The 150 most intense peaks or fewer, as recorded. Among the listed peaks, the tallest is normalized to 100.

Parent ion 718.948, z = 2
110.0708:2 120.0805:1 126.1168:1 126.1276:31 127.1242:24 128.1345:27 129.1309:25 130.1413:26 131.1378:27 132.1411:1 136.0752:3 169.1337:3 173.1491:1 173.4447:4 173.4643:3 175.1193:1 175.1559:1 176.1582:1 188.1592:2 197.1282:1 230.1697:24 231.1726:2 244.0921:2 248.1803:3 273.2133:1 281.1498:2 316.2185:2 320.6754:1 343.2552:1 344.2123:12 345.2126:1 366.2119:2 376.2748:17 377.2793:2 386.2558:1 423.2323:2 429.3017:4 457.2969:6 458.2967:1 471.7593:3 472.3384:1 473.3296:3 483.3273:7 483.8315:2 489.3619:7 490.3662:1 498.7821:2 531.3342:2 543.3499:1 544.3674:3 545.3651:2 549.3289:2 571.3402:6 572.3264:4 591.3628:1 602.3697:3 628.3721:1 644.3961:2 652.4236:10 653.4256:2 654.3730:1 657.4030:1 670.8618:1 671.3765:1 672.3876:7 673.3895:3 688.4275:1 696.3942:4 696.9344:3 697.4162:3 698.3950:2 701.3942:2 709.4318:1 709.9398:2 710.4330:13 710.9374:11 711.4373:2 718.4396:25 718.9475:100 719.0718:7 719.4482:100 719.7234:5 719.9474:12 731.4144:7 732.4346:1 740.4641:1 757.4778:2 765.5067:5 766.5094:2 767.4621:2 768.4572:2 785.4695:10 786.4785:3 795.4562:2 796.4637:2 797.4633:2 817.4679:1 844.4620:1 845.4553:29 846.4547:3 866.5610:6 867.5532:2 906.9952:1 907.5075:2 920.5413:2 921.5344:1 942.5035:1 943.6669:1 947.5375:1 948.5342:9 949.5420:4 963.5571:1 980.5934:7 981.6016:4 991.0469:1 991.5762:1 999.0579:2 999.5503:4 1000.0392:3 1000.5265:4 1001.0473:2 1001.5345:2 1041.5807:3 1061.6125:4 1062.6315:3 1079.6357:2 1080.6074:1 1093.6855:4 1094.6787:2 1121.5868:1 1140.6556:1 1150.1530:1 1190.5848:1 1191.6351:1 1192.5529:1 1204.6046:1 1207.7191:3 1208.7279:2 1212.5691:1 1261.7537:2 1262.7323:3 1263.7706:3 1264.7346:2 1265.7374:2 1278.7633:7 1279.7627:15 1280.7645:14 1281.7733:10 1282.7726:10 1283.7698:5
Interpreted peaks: 718.9475 -> precursor^2+, 719.4482 -> precursor^2+ 13C, 126.1276 -> reporter ion, 131.1378 -> reporter ion, 128.1345 -> reporter ion, 130.1413 -> reporter ion, 129.1309 -> reporter ion, 127.1242 -> reporter ion, 230.1697 -> cleaved tag, 376.2748 -> y1, 710.4330 -> precursor-NH3^2+, 344.2123 -> b1, 719.9474 -> precursor^2+ 13C2, 710.9374 -> precursor-NH3^2+ 13C, 785.4695 -> b5, 652.4236 -> y3, 948.5342 -> b6, 489.3619 -> y2, 672.3876 -> b4, 980.5934 -> y6, 457.2969 -> b2, 866.5610 -> y5, 571.3402 -> b3, 765.5067 -> y4, 1061.6125 -> b7, 429.3017 -> a2, 949.5420 -> b6 13C, 981.6016 -> y6 13C, 1093.6855 -> y7, 786.4785 -> b5 13C, 136.0752 -> Y immonium, 673.3895 -> b4 13C, 709.9398 -> precursor-H2O^2+, 766.5094 -> y4 13C, 767.4621 -> b5-H2O, 316.2185 -> a1, 231.1726 -> cleaved tag 13C, 377.2793 -> y1 13C, 653.4256 -> y3 13C, 920.5413 -> a6, 644.3961 -> a4, 711.4373 -> precursor-NH3^2+ 13C2, 757.4778 -> a5, 472.3384 -> y2-NH3, 654.3730 -> b4-H2O, 126.1168 -> reporter ion, 132.1411 -> reporter ion 13C, 345.2126 -> b1 13C, 458.2967 -> b2 13C, 543.3499 -> a3, 490.3662 -> y2 13C
Rank 1: [+229.1629]-NLNTLYLK[+229.1629] (prob. 99%)
Modified residues: a TMT 6/10/11-plex tag on the N-terminus and a TMT 6/10/11-plex tag on K8 | Formula: C61[13C]8H115N13[15N]2O17 | Share of listed intensity explained: 66% | Bonds covered: 7 of 7 | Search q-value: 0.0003 | Residues the ladder does not order: none

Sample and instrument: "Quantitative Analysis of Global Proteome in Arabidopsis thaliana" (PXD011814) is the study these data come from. The sample derives from Arabidopsis thaliana. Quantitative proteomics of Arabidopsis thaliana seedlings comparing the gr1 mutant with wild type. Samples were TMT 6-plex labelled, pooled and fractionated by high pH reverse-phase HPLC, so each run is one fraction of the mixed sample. Experimental condition: material: seedling. Proteins were digested with trypsin. Acquisition details: instrument Q Exactive, fragmentation HCD.